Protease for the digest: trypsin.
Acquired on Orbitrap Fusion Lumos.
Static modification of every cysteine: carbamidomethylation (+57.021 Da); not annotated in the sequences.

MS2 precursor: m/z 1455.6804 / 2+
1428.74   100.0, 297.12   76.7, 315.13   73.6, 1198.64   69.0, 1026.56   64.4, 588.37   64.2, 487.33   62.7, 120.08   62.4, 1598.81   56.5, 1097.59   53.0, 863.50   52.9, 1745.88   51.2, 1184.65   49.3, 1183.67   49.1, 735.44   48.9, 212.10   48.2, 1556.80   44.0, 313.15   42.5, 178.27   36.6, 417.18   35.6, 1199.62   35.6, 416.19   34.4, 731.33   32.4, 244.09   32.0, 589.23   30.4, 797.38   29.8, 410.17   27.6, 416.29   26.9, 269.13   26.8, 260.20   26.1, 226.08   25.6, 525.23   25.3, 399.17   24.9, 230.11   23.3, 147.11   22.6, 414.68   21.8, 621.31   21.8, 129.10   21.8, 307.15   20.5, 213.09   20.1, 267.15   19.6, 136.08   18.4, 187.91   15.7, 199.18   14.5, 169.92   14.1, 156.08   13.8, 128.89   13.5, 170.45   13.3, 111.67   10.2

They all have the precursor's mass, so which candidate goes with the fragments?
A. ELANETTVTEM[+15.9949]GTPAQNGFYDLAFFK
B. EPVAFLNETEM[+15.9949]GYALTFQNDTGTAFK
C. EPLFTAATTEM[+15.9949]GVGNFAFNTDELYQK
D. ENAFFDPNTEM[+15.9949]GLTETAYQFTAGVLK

ENAFFDPNTEM[+15.9949]GLTETAYQFTAGVLK, candidate D.

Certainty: confident
Peaks accounted for:
120.08,Imm-F
129.10,y1-H2O
136.08,Imm-Y
147.11,y1
212.10,internal-PN
213.09,internal-DP
226.08,b2-H2O
230.11,internal-TAG
244.09,b2
260.20,y2
297.12,b3-H2O
313.15,internal-PNT
315.13,b3
410.17,internal-FFD
416.29,y4
487.33,y5
588.37,y6
735.44,y7
863.50,y8
1026.56,y9
1097.59,y10
1198.64,y11
1428.74,y13
1745.88,y16